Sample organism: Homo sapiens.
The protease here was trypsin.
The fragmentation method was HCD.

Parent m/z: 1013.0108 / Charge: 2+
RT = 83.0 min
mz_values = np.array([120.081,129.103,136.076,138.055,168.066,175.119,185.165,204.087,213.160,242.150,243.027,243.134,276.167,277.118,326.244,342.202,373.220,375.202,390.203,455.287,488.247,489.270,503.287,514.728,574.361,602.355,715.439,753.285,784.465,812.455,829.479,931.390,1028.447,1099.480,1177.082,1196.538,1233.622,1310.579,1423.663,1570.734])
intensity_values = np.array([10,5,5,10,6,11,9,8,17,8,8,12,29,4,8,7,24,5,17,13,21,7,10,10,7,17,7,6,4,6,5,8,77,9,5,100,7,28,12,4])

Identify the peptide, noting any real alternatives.
LVLEFLNPAPPC[+57.0215]GEPDTR - confident

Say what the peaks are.
y11+	1196.54
y9+	1028.45
y2+	276.17
y12+	1310.58
y4+	488.25
b5+	602.36
int(LEF)	390.20
b2+	213.16
b4+	455.29
int(LE)	243.13
y13+	1423.66
y1+	175.12
int(LEFL)	503.29
imm F	120.08
y9++	514.73
a2+	185.17
y10+	1099.48
b3+	326.24
y8+	931.39
b6+	715.44
a5+	574.36
int(VLEF)	489.27
int(VLE)	342.20
b7-NH3+	812.46
int(FLN)	375.20
b7+	829.48
int(EF)	277.12
y14+	1570.73

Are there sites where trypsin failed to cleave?
None present.